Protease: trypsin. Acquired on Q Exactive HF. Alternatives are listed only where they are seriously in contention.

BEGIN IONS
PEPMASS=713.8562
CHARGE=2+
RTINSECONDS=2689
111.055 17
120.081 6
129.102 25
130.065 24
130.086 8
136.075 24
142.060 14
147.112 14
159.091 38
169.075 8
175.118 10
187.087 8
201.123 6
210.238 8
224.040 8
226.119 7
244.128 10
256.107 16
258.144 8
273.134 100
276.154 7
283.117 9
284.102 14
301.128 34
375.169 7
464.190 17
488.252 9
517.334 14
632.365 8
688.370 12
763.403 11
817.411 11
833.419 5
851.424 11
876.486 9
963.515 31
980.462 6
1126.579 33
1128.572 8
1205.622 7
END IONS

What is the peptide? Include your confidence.
1. NWYSLMDKIEK (0.99)

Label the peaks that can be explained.
a2: 273.13
imm(W): 159.09
b2: 301.13
y9: 1126.58
y8: 963.52
y1-H2O: 129.10
imm(Y): 136.08
b3: 464.19
y1: 147.11
y4: 517.33
b2-NH3: 284.10
y6: 763.40
internal-DK: 244.13
internal-LMDK: 488.25
b2-H2O: 283.12
y7: 876.49
y1-NH3: 130.09
y5: 632.37
y2-H2O: 258.14
y2: 276.15
internal-MDK: 375.17
internal-SL: 201.12

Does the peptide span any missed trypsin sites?
After K8; 1 in total.

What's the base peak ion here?
m/z 273.134 is a2: the first 2 residues (NW), charge 1+, minus CO.